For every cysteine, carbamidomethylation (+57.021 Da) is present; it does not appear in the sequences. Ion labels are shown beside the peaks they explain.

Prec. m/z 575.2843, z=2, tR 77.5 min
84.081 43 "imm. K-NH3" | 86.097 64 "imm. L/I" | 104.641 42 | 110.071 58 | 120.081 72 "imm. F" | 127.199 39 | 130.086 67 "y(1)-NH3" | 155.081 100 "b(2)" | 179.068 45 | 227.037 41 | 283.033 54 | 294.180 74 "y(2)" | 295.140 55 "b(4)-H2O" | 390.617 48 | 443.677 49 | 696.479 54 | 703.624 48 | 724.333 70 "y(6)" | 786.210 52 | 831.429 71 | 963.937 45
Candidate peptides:
1. PGASLPSMDFK 0.80

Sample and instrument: Species: Sparus aurata. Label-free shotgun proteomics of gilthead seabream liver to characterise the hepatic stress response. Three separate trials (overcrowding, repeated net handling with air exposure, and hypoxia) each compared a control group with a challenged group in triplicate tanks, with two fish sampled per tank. Proteolytic enzyme: trypsin. Instrument = Q Exactive.